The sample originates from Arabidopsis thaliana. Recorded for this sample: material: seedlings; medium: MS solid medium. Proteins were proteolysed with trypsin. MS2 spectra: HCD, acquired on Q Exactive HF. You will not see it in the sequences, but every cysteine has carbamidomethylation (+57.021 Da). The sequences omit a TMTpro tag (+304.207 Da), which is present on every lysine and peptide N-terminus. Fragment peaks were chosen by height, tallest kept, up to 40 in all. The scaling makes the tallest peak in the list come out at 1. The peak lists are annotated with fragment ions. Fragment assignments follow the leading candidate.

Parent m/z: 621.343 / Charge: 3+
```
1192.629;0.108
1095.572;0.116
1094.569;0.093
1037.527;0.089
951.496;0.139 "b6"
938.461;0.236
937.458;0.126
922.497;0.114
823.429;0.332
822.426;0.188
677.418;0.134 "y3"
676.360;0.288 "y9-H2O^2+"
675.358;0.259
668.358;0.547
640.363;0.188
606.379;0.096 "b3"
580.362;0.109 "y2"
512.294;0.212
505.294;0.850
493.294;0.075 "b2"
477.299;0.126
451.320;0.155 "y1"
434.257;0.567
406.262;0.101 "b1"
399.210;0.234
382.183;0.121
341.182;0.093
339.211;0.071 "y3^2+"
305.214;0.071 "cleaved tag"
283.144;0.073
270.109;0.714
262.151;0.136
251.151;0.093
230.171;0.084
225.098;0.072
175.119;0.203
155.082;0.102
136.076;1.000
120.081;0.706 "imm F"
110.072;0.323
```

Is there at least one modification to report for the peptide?
No, there is none to report.

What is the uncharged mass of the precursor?
(m/z − 1.00728) × 3 = 1861.007 Da.

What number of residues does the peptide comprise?
A total of 11 residues.

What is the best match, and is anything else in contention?
TSLTEDFSPEK
ID confidence: 0.99
Could also be: none

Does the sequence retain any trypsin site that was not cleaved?
No.

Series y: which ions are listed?
y1, y2 and y3.

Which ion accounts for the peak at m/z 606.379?
What appears at m/z 606.379 is b3, namely the first 3 residues (TSL), charge 1+.